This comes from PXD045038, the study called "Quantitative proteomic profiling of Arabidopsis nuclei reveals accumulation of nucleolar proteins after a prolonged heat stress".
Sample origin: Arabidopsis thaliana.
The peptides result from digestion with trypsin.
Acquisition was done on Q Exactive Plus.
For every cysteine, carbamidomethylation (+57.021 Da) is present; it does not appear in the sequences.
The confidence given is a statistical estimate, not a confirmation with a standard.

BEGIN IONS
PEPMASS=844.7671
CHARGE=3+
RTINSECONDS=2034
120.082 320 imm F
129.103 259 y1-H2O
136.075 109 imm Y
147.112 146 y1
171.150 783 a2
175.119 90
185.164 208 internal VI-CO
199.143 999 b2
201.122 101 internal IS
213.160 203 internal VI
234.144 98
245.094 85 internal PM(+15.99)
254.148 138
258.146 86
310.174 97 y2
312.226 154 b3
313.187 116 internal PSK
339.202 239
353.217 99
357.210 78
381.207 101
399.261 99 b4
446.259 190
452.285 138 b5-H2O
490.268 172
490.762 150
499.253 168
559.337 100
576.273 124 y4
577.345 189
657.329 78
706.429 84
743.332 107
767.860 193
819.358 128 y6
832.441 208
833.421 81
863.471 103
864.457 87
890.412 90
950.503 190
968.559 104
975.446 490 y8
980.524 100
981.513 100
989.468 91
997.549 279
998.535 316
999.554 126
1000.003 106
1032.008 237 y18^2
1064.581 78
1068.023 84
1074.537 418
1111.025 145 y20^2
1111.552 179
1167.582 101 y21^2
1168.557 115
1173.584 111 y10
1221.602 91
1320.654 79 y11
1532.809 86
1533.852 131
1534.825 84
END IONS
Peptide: VVISAPSKDAPM(+15.99)FVVGVNEHEYK [confident, 99%]
Modifications: oxidation on M12
Monoisotopic mass: 2531.2730 Da
Precursor mass error: +2.5 ppm
Matched intensity: 48%